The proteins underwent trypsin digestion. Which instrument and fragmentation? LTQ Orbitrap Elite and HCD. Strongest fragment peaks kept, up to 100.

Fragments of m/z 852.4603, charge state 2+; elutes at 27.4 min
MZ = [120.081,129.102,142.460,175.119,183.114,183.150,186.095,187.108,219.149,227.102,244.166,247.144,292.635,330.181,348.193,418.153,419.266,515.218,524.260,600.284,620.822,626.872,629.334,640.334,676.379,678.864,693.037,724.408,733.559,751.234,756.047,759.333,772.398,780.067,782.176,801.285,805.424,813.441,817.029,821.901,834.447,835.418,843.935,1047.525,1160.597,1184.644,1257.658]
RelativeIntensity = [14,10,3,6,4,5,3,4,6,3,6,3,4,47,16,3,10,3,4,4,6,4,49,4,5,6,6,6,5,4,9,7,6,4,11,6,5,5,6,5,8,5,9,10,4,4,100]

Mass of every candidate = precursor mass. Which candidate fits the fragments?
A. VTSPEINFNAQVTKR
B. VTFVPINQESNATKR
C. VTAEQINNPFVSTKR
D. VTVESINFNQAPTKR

B, i.e. VTFVPINQESNATKR.

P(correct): 0.99
Matched peaks: y1 +R = 175.119 | y6 = 676.379 | y7 +E = 805.424 | y9 +NQ = 1047.525 | y9(2+) = 524.260 | y10 +I = 1160.597 | y11 +P = 1257.658 | y11(2+) = 629.334 | y12(2+) +V = 678.864 | b3 +VTF = 348.193 | y11-17(2+) = 620.822 | b2-18 = 183.114 | b3-18 = 330.181 | prec-17(2+) = 843.935 | int(FV-28) = 219.149 | int(FV) = 247.144 | Imm-F = 120.081